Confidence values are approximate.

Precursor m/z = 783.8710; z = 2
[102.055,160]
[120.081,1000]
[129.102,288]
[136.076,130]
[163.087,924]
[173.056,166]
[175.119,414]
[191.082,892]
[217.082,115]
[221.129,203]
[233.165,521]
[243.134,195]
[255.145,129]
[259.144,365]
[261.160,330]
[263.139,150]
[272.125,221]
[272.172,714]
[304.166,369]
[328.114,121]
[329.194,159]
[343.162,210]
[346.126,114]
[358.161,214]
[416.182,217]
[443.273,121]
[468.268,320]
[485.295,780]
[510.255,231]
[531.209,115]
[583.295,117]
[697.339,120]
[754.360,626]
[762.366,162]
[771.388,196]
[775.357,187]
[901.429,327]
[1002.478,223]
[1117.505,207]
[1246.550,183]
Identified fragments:
* 175.119 = y1+
* 272.172 = y2+
* 485.295 = y4+
* 771.388 = y7+
* 510.255 = y9++
* 191.082 = b1+
* 304.166 = b2+
* 255.145 = y2-NH3+
* 468.268 = y4-NH3+
* 583.295 = y5-NH3+
* 697.339 = y6-NH3+
* 754.360 = y7-NH3+
* 901.429 = y8-NH3+
* 1002.478 = y9-NH3+
* 1117.505 = y10-NH3+
* 1246.550 = y11-NH3+
* 163.087 = a1+
* 775.357 = parent-NH3++
* 173.056 = int(DG)
* 217.082 = int(DT)
* 243.134 = int(LE)
* 328.114 = int(EDT-H2O)
* 346.126 = int(EDT)
* 358.161 = int(LED)
* 102.055 = imm(E)
* 120.081 = imm(F)
Candidate peptides:
#1 (carb)-FLEDTFGNDGRPR (very high)
Calculated monoisotopic mass: 1565.7223 Da
Explained intensity: 74%
Bonds covered: 7 of 12
Protein match: Lysosomal alpha-mannosidase (MAN2B1, O00754)
Residues: 178-190
Stretches of unproven order: E3-D4, T5-F6, G7-D9, G10-R11

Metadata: Derived from Homo sapiens. Sample conditions: clinical group: histologically normal; time: adult; material: CD4+ T cells; extract: basic reversed-phase peptide fractionation; method: basic reversed-phase fractionation, LTQ Orbitrap Velos; fraction: 08. The protease used was trypsin. Dissociation method: HCD.